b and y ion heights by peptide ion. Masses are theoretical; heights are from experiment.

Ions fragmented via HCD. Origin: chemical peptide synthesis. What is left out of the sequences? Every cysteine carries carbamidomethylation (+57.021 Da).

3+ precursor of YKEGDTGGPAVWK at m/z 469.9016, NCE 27
	(300.679 100) "y5++"
	(600.350 47) "y5+"
	(333.192 35) "y2+"
	(503.298 31) "y4+"
	(714.393 27) "y7+"
	(657.372 24) "y6+"
	(329.190 19) "y6++"
	(432.261 18) "y3+"
	(808.347 14) "b8+"
	(147.113 11) "y1+"
	(593.257 11) "b5+"
	(622.817 11) "y12++"
	(292.166 7) "b2+"
	(376.167 6) "b7++"
	(347.656 5) "b6++"
	(297.132 4) "b5++"
	(404.677 4) "b8++"
	(694.304 4) "b6+"
	(751.326 4) "b7+"
	(357.700 3) "y7++"
	(408.224 3) "y8++"
	(478.230 3) "b4+"
	(976.437 3) "b10+"
	(421.208 2) "b3+"
	(815.441 2) "y8+"
	(1075.505 2) "b11+"

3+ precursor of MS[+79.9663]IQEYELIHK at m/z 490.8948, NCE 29
	(284.172 100) "y2+"
	(639.382 91) "y5+"
	(510.340 76) "y4+"
	(931.488 59) "y7+"
	(802.446 56) "y6+"
	(397.256 46) "y3+"
	(147.113 24) "y1+"
	(530.277 23) "y8++"
	(669.231 20) "b5+"
	(540.189 18) "b4+"
	(1059.547 17) "y8+"
	(401.727 14) "y6++"
	(299.046 11) "b2+"
	(255.674 9) "y4++"
	(320.195 4) "y5++"
	(586.819 4) "y9++"
	(466.248 3) "y7++"

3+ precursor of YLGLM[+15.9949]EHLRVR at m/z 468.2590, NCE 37
	(175.119 100) "y1+"
	(563.811 100) "y9++"
	(340.719 93) "y5++"
	(405.241 33) "y6++"
	(274.187 27) "y2+"
	(277.155 27) "b2+"
	(447.260 27) "b4+"
	(620.353 27) "y10++"
	(478.758 20) "y7++"
	(430.288 13) "y3+"
	(543.373 13) "y4+"
	(680.431 13) "y5+"
	(334.176 7) "b3+"
	(535.300 7) "y8++"
	(809.474 7) "y6+"